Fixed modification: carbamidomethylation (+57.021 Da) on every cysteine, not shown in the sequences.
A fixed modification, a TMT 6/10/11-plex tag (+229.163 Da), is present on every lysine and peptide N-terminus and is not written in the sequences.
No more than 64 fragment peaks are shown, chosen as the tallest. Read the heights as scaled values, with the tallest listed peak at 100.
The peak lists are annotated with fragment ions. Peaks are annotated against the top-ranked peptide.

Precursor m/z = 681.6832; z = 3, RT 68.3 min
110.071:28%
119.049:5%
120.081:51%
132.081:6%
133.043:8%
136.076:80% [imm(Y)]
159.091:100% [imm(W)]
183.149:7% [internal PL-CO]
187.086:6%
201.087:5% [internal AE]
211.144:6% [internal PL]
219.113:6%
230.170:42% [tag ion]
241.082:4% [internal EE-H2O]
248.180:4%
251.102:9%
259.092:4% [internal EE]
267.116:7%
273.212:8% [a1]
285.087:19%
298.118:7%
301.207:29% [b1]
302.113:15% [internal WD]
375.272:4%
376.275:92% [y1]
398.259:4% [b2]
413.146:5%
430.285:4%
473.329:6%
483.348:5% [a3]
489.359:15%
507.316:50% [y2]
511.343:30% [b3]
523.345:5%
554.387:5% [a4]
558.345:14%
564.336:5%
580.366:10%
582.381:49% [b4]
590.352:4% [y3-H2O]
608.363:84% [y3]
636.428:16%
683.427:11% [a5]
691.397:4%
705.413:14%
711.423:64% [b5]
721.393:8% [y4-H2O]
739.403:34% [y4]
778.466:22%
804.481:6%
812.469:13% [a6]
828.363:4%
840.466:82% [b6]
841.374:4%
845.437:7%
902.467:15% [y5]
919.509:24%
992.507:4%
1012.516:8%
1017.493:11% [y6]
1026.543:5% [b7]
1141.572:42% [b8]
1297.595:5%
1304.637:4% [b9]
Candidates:
1. APLAEEWDYMTMK 0.99
Mods: only the fixed ones; Backbone bonds with an ion: 12 of 12; Organism: Mus musculus; Stretches of unproven order: none
Probable second peptide in the scan: SIQFVDWCPTGFK (3+, m/z 681.70): b2 430.285, y2 523.345, b3 558.345, y3 580.366, b4 705.413, y5 778.466, b5 804.481, b6 919.509

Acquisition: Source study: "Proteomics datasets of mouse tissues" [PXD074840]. Sample source (organism): Mus musculus. Sample conditions: strain: C57BL/6N; sex: male and female mixed in TMT set. Digestion protease: trypsin. Tandem mass spectra were obtained on Orbitrap Exploris 240 by means of HCD fragmentation.